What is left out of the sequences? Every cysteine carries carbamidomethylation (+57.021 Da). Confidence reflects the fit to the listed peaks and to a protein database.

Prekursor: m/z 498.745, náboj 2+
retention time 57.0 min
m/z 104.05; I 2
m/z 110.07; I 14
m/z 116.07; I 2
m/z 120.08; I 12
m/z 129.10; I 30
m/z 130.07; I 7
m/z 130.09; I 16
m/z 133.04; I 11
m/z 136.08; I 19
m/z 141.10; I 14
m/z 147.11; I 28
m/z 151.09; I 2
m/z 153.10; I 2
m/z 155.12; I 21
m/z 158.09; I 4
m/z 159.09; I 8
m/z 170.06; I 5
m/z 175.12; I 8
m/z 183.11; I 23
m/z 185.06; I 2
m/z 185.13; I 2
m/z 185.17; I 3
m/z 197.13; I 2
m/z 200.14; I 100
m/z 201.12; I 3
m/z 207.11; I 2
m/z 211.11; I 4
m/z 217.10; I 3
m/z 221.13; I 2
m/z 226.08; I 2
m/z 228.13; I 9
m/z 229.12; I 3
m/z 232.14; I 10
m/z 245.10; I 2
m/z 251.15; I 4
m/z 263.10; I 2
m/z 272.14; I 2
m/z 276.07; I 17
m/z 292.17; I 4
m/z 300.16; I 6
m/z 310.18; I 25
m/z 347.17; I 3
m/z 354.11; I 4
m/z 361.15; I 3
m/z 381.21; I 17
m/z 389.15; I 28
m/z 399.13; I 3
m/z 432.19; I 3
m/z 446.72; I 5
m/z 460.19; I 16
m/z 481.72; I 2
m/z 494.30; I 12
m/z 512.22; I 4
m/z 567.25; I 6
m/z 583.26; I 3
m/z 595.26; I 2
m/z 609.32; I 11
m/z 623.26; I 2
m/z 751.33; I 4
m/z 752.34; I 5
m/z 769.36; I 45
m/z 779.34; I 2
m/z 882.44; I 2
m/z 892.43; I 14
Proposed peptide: NICDLAYK
P(correct): 50%
Could also be: NLCDLAYK (50%)
Neutral mass: 995.475 Da
Fragment ions for the first candidate:
- 129.10: y1-H2O
- 130.09: y1-NH3
- 133.04: imm(C(cam))
- 136.08: imm(Y)
- 147.11: y1
- 185.13: LA internal
- 200.14: a2
- 201.12: DL-CO internal
- 211.11: b2-NH3
- 228.13: b2
- 229.12: DL internal
- 276.07: CD internal
- 292.17: y2-H2O
- 300.16: DLA internal
- 310.18: y2
- 381.21: y3
- 389.15: ICD internal
- 460.19: CDLA internal
- 494.30: y4
- 609.32: y5
- 752.34: y6-NH3
- 769.36: y6
- 882.44: y7

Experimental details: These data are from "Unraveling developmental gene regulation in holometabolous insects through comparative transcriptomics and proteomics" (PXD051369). This one is from Bombyx mori. Sample details: material: whole animal; time: egg, freshly laid (white); stage: egg. The enzyme used for digestion was trypsin. Tandem mass spectra were obtained on Orbitrap Exploris 480 by means of HCD fragmentation.